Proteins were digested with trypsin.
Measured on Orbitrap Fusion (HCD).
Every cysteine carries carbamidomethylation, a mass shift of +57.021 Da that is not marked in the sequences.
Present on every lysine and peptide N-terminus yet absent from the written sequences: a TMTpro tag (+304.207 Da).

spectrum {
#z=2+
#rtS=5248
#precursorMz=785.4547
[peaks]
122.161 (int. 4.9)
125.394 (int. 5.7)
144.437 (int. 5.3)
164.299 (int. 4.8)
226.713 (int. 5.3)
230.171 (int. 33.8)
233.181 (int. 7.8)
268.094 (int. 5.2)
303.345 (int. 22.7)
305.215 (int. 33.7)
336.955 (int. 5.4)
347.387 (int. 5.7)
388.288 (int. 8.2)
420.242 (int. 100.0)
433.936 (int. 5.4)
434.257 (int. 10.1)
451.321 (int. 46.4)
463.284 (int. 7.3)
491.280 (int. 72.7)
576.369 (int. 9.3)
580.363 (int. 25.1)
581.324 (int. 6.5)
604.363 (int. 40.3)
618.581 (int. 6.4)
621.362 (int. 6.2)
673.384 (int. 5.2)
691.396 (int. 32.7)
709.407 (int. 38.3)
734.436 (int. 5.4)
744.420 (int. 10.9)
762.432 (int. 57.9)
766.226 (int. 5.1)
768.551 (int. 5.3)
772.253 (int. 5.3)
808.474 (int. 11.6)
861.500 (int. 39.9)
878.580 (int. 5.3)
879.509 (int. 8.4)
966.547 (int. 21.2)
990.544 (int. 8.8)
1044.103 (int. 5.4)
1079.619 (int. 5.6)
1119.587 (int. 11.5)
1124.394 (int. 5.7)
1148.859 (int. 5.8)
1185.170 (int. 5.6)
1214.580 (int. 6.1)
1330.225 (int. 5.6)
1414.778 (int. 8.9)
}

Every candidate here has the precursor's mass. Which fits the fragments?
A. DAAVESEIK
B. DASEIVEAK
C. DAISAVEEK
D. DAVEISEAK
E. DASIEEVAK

It is C, DAISAVEEK. Count of matched b and y ions: 5 for A, 5 for B, 15 for C, 5 for D and 7 for E.

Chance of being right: 99%
Marked peaks: intact tag 305.215; b1 420.242; y1 451.321; a2 463.284; b2 491.280; a3 576.369; y2 580.363; b3 604.363; b4-H2O 673.384; b4 691.396; y3 709.407; a5 734.436; b5-H2O 744.420; b5 762.432; y4 808.474; b6 861.500; y5 879.509; y6 966.547; b7 990.544; y7 1079.619; b8 1119.587